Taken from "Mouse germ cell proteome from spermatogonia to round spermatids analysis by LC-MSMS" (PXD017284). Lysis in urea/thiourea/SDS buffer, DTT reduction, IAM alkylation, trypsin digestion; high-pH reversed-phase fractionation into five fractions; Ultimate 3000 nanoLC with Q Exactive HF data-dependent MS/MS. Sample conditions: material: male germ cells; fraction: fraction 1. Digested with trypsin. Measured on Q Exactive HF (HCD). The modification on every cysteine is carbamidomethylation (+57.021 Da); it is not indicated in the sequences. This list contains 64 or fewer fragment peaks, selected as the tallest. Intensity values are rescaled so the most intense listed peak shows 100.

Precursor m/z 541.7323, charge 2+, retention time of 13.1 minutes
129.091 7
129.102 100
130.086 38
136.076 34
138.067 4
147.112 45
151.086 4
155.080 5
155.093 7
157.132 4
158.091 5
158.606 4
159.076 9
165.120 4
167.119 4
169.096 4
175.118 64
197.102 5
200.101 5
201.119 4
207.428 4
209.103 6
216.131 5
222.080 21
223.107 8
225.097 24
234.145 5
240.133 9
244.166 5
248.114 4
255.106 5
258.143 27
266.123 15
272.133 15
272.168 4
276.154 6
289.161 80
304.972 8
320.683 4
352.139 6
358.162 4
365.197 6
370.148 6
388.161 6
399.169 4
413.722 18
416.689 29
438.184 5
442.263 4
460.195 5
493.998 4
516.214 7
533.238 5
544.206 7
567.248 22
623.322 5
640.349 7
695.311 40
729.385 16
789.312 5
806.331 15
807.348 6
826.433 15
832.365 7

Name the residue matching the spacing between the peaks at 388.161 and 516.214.
Here the gap is 128.053, a match for glutamine (Q) with its residue mass of 128.059.

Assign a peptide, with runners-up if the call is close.
  YSHQYDNR, confident, 98%

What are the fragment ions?
- y2, 289.161
- y1, 175.118
- y5, 695.311
- Imm-Y, 136.076
- y6++, 416.689
- y4, 567.248
- y2-NH3, 272.133
- a2, 223.107
- y6, 832.365
- b4, 516.214
- b3, 388.161
- b3-H2O, 370.148
- y1-NH3, 158.091

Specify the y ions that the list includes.
y1, y2, y4, y5 and y6.

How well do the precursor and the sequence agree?
The calculated value is m/z 541.7361, and the resulting error is -7.1 ppm.